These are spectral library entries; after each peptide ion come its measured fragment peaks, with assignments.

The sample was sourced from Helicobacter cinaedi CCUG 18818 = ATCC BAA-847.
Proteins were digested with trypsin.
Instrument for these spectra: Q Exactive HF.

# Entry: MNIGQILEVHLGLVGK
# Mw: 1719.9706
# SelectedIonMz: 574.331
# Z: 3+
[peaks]
246.091 999 "b2+"
104.053 542 "immonium M"
186.087 528 "internal GQ"
1064.647 489 "y10+"
299.171 433 "internal IGQ"
951.561 422 "y9+"
723.452 377 "y7+"
201.069 330
204.134 329 "y2+"
200.139 298 "internal NI-CO"
473.308 278 "y5+"
129.102 276 "y1-H2O+"
822.521 271 "y8+"
229.064 257 "b2-NH3+"
586.392 244 "y6+"
532.825 180 "y10++"
1177.731 177 "y11+"
169.061 163
303.202 156 "y3+"
215.139 153 "internal LE-CO"
243.134 150 "internal LE"
649.369 126
762.451 117
199.180 114 "internal IL-CO"
412.258 113 "internal IGQI"
861.520 110
228.134 106 "internal NI"
110.072 103 "immonium H"
326.152 102
592.346 102
681.913 101 "y13++"
520.325 97
147.113 95 "y1+"
186.124 87 "y2-H2O+"
314.154 86
933.550 84 "y9-H2O+"
479.255 83
589.370 83 "y11++"
362.228 83 "y7++"
227.175 79 "internal IL"
197.128 78
1362.809 71 "y13+"
214.155 71
644.884 70 "y12-NH3++"
875.532 69
593.331 67
748.432 67
101.071 66 "immonium Q"
890.509 66
1060.610 66
359.175 63 "b3+"
404.193 62
218.096 62 "a2+"
386.181 61
366.177 61 "internal EVH"
705.429 59
619.394 58
421.255 55 "internal HLGL"
130.087 54 "y1-NH3+"
120.081 54
399.170 53 "b4-NH3+"
129.066 53
411.763 52 "y8++"
536.284 50
Confidence: 0.99

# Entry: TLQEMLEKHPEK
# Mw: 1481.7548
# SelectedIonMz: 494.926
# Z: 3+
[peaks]
187.144 999 "a2+"
214.086 535
129.102 491 "y1-H2O+"
120.081 395
373.208 350 "y3+"
110.072 350 "immonium H"
588.289 313
312.177 263
147.113 236 "y1+"
652.306 233
626.310 228 "y10-NH3++"
717.332 206
175.119 180
467.225 165
861.393 149
225.098 149
101.071 149 "immonium Q"
130.086 148 "y1-NH3+"
227.102 143
767.404 135 "y6+"
231.126 131
531.268 120
215.139 117 "b2+"
538.261 116
1026.455 114
136.076 106
510.267 105 "y4+"
492.258 104 "y4-H2O+"
102.055 98 "immonium E"
441.219 97
230.113 96
880.492 95 "y7+"
625.811 94 "y10-H2O++"
183.150 93
275.209 87
501.303 86
699.321 85
621.314 83
240.135 83
594.772 81
372.121 80
258.109 79
1011.537 77 "y8+"
733.363 76
213.087 75
628.306 73
700.315 72
338.184 69
1091.463 69
355.198 69 "y3-H2O+"
688.223 68
691.299 67
169.133 64
203.118 62
634.290 60
199.108 60
240.098 58
290.161 56
143.118 55
750.362 55
173.129 55
638.359 54 "y5+"
104.053 53 "immonium M"
389.149 52 "internal QEM"
Confidence: 0.99

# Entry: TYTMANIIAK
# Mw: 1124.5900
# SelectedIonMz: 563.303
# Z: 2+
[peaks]
237.123 999 "a2+"
861.486 261 "y8+"
136.076 230 "immonium Y"
129.102 228 "y1-H2O+"
173.128 180
629.399 167 "y6+"
265.118 146 "b2+"
912.528 128
760.441 113 "y7+"
218.150 102 "y2+"
331.234 95 "y3+"
531.258 91
418.175 86 "internal TMAN"
120.081 86
192.102 86
147.113 85 "y1+"
185.165 69
299.172 69 "internal ANI"
156.077 67
514.231 54
348.156 54 "b3-H2O+"
317.128 52 "internal MAN"
130.086 51 "y1-NH3+"
200.140 51 "y2-H2O+"
217.082 50
101.071 50
430.211 48 "internal MANI"
193.097 46
558.364 45 "y5+"
205.100 42 "internal TM-CO"
110.072 41
189.087 40
233.095 40 "internal TM"
402.215 39
201.123 39 "y2-NH3+"
157.098 38
503.265 38
234.145 36
186.088 35 "internal AN"
777.359 34 "b7-H2O+"
513.252 33
924.431 32
871.482 30
627.316 30
811.395 30
486.236 29
267.116 28
412.256 27 "internal ANII"
175.119 27
697.433 26
444.320 26 "y4+"
228.134 25 "internal NI"
366.166 25 "b3+"
304.029 24
174.091 24
166.086 23
712.328 23
341.219 22 "internal NII"
213.159 22
213.938 22
304.133 21 "internal TMA"
219.113 21
644.344 21
347.229 20
Confidence: 0.99

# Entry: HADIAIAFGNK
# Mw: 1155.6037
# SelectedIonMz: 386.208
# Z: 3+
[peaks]
508.252 999 "b5+"
437.215 630 "b4+"
129.102 595 "y1-H2O+"
536.282 536 "y5+"
120.081 533 "immonium F"
324.131 498 "b3+"
465.247 498 "y4+"
318.177 475 "y3+"
110.072 458 "immonium H"
209.105 339 "b2+"
306.120 256 "b3-H2O+"
191.118 239
226.119 224
409.220 214 "a4+"
147.113 213 "y1+"
480.257 184 "a5+"
261.156 175 "y2+"
283.140 161
621.336 149 "b6+"
219.113 127 "b4++"
130.087 121 "y1-NH3+"
395.166 116
244.129 109 "y2-NH3+"
267.117 103
649.364 97 "y6+"
557.341 89
181.108 88 "a2+"
157.133 81 "internal IA-CO"
490.240 78 "b5-H2O+"
201.123 71
301.151 67 "y3-NH3+"
136.076 65
143.118 61
199.180 60
338.700 59
304.020 58
175.119 54
319.140 53 "internal FGN"
410.217 49
593.341 49 "a6+"
185.129 49 "internal IA"
456.293 47
276.134 47 "internal AFG"
501.244 47
718.372 44
243.146 44 "y2-H2O+"
208.119 44
419.204 43 "b4-H2O+"
205.114 42
300.157 42 "internal ADI"
341.156 41
448.222 41 "y4-NH3+"
463.230 38
225.098 34
205.097 33 "internal FG"
427.168 32
213.909 32
478.278 32
165.055 31
171.113 31
638.301 31
347.704 31
781.427 30
320.124 30
Confidence: 0.99

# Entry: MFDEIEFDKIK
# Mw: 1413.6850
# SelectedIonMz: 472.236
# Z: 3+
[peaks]
120.081 999 "immonium F"
601.403 991
732.444 833
129.102 771 "y1-H2O+"
786.447 663
415.251 450
829.497 440
201.106 329
251.121 283 "a2+"
779.429 257 "y6+"
175.119 254
104.053 253 "immonium M"
153.102 237
245.077 227
136.076 219
650.386 219 "y5+"
263.104 208
600.380 188
392.145 177 "internal FDE"
147.113 177 "y1+"
229.100 165
373.256 145
206.100 143
173.129 139
235.109 135
892.517 133 "y7+"
130.086 127 "y1-NH3+"
514.373 115
215.139 115
102.055 115 "immonium E"
243.133 106
183.149 101
503.318 97 "y4+"
406.246 97
401.287 97
615.314 94
217.082 92
304.033 92
211.144 91
283.145 90
260.197 87 "y2+"
244.130 86
388.293 79 "y3+"
201.124 78
394.143 78 "b3+"
274.188 76
391.198 75 "internal FDK"
633.326 73 "y10-H2O++"
761.418 72 "y6-H2O+"
316.132 71
504.283 70 "internal FDKI"
729.421 69
197.129 69
226.118 66
1136.579 64 "y9+"
157.097 63
132.081 62
579.304 60
632.365 58
103.054 55
279.115 55 "b2+"
130.065 53
330.165 53
278.218 51
Confidence: 0.99

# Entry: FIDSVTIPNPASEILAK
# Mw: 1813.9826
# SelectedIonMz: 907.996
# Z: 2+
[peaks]
1039.577 999 "y10+"
233.165 376 "a2+"
120.081 297 "immonium F"
1253.709 246 "y12+"
261.159 243 "b2+"
828.484 216 "y8+"
709.352 188
376.186 179 "b3+"
498.256 160 "internal PASEI"
385.171 159 "internal PASE"
596.266 140 "internal PNPASE"
445.207 130 "b4-H2O+"
645.325 128 "b6-H2O+"
822.436 121
1152.660 118 "y11+"
284.123 106 "internal DSV-H2O"
189.160 104
893.470 90
463.219 81 "b4+"
380.192 79 "internal PNPA"
627.314 78
344.197 70
971.513 70
660.400 69
663.336 65 "b6+"
444.316 63 "y4+"
578.258 63
212.102 61 "internal PN"
270.145 61
1042.561 61
611.342 57 "internal PASEIL"
431.193 53
528.244 53
449.204 52
367.161 50
203.067 48 "internal DS"
229.117 47 "internal ID"
532.237 47
691.337 46
516.279 46
480.248 46
331.235 46 "y3+"
758.414 46 "b7-H2O+"
302.135 44 "internal DSV"
1598.865 43
129.102 43 "y1-H2O+"
1153.646 43
298.140 43
197.128 42
214.155 42
201.123 41 "y2-NH3+"
1496.844 41
692.328 41
544.278 40 "b5-H2O+"
1156.627 40
546.245 39
244.164 38
147.113 38 "y1+"
1597.875 38
641.334 37
403.183 37 "internal DSVT"
681.360 37
534.292 37
794.452 36
Confidence: 0.99